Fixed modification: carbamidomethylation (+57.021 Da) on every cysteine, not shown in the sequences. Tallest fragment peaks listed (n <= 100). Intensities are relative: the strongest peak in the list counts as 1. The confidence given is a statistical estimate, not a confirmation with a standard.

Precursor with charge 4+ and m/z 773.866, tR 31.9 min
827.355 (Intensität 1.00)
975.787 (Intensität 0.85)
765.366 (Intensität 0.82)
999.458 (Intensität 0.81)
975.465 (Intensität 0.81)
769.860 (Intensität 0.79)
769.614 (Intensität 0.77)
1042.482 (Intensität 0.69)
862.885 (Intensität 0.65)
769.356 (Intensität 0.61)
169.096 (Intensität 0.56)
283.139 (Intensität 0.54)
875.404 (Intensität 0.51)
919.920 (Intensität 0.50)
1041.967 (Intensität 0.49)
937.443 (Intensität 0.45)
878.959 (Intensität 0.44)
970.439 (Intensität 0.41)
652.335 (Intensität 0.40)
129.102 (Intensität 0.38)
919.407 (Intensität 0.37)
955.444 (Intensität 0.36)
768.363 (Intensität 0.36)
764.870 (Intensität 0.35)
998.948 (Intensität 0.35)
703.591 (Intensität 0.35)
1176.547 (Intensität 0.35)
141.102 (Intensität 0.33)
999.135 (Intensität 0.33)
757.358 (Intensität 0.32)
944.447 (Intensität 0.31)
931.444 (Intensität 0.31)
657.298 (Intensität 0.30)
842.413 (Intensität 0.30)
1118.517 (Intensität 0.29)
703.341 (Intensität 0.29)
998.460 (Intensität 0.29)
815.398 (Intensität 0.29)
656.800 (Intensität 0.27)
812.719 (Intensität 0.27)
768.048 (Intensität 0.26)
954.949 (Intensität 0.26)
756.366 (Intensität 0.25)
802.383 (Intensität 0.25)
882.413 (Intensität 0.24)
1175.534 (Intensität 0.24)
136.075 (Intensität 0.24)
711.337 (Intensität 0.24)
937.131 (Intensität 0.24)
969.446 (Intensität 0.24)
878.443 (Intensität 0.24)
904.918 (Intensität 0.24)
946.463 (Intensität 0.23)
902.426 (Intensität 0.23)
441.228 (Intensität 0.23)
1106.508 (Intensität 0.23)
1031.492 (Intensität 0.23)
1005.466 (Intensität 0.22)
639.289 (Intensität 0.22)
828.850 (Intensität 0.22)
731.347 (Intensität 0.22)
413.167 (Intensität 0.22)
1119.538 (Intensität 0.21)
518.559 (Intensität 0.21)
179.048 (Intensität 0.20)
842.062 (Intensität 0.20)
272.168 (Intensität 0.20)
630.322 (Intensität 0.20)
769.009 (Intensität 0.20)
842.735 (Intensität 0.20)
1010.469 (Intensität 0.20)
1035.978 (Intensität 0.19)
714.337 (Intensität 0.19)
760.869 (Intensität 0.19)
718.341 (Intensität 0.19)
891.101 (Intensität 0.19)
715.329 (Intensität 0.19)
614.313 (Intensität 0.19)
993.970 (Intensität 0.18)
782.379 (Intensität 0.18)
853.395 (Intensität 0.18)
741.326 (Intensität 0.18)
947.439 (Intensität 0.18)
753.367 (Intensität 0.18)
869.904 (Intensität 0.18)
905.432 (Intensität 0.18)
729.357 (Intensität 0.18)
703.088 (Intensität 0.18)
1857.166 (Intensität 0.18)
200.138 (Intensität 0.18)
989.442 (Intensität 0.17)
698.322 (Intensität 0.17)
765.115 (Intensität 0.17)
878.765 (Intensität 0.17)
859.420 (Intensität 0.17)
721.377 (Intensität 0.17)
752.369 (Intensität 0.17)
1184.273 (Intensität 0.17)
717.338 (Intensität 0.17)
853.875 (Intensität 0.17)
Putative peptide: PANWTSPQKSSALAPEDHGSSYEGSVSFR [0.99]
Calculated mass: 3091.4272 Da; Share of listed intensity explained: 42%; Cleavages seen: 18 of 28
Annotation: [(136.075, "immonium Y"), (141.102, "a2"), (169.096, "b2"), (283.139, "b3"), (413.167, "int(APED)"), (639.289, "b6-H2O"), (652.335, "y6"), (656.800, "y12^2"), (657.298, "b6"), (769.356, "prec-H2O^4"), (769.614, "prec-NH3^4"), (769.860, "prec-NH3^4 M+1"), (812.719, "y23^3"), (827.355, "y15^2"), (853.875, "y16-H2O^2"), (862.885, "y16^2"), (875.404, "y25^3"), (882.413, "b8"), (919.407, "y17^2"), (937.443, "y26^3"), (944.447, "y8"), (954.949, "y18^2"), (955.444, "y18^2 M+1"), (975.465, "y27^3"), (989.442, "y19-H2O^2"), (998.460, "y19^2"), (999.135, "y28^3"), (1031.492, "y9"), (1041.967, "y20^2"), (1118.517, "y10"), (1175.534, "y11"), (1176.547, "y11 M+1")]

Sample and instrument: Experimental condition: run type: standard. The data were collected using HCD fragmentation. The peptides are synthetic standards.